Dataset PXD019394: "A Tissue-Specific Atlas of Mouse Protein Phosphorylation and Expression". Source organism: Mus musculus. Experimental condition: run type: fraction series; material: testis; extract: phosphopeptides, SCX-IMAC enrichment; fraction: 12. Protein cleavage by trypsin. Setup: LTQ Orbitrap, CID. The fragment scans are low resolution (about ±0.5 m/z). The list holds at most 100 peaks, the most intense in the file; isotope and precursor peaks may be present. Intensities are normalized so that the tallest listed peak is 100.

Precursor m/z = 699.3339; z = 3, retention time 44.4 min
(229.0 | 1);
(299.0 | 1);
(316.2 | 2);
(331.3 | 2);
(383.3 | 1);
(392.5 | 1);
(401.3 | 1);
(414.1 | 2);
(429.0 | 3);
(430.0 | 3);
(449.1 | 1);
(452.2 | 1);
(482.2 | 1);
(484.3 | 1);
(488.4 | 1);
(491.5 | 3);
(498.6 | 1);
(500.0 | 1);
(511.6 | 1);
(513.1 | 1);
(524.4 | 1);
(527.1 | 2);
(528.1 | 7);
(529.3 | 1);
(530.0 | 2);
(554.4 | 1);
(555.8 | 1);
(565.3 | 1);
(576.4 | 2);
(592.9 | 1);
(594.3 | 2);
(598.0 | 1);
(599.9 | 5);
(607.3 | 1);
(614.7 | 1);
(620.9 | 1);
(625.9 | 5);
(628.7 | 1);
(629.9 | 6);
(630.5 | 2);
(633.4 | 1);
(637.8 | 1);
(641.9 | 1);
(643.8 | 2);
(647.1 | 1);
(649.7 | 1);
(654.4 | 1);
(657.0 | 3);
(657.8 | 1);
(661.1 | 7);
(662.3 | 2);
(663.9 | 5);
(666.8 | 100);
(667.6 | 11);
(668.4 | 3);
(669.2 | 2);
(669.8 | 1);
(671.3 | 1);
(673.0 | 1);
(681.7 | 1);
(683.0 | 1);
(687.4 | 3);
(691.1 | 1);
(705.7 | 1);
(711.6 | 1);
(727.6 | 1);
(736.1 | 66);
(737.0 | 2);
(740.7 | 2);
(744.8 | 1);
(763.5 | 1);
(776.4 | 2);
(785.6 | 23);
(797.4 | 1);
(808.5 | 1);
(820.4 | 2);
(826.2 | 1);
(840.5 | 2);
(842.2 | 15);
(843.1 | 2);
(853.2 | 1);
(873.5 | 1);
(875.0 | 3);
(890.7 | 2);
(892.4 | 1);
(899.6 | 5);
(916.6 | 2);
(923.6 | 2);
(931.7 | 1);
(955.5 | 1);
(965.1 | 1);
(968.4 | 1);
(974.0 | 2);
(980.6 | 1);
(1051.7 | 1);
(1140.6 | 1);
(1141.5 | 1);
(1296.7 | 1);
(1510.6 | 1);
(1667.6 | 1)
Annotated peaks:
- y2, 331.3
- y11(2+), 629.9
- y12(2+), 687.4
- y13(2+), 736.1
- y14(2+), 785.6
- y15(2+), 842.2
- y16(2+), 899.6
- y16(3+), 599.9
- y17(3+), 643.8
- b3, 414.1
- precursor-H3PO4(3+), 666.8
Ranked matches:
* S(ph)MDLVPDEGKVQSLADRR (near certain)
Precursor mass error: +1.4 ppm; Explained intensity: 62%; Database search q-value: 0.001; Protein match: Partitioning defective 3 homolog B (Pard3b, Q9CSB4); Organism: Mus musculus; Observed mass: 2094.980 Da; Residues the ladder does not order: E8-D16